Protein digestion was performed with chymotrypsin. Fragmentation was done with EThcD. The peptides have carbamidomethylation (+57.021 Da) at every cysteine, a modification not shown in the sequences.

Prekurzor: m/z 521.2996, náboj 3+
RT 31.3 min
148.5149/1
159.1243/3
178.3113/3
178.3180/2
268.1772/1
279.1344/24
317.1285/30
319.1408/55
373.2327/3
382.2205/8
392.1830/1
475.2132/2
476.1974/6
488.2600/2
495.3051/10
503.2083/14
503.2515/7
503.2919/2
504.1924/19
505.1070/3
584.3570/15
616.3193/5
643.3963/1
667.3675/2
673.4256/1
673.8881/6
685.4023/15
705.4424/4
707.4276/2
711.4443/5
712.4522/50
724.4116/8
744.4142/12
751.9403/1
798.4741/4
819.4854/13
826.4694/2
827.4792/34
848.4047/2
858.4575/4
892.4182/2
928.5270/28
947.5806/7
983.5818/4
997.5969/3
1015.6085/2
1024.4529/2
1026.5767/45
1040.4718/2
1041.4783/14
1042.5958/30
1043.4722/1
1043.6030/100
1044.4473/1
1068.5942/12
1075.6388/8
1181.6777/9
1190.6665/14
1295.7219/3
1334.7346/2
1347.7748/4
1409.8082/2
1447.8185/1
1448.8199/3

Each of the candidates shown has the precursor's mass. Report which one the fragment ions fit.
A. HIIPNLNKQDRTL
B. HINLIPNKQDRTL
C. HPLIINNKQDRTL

B - HINLIPNKQDRTL.

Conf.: 99%
Labelled peaks: c10 at 1190.6665 | c7 at 819.4854 | z9 at 1068.5942 | z6 at 744.4142 | c4 at 495.3051 | z10 at 1181.6777 | c3 at 382.2205 | c12 2+ at 724.4116 | c9 at 1075.6388 | c8 at 947.5806 | c11 2+ at 673.8881 | z5 at 616.3193 | z7 at 858.4575 | c6 at 705.4424 | z11 at 1295.7219 | z3 at 373.2327 | z4 at 488.2600 | z12+H at 1409.8082 | c2 at 268.1772 | c12 at 1447.8185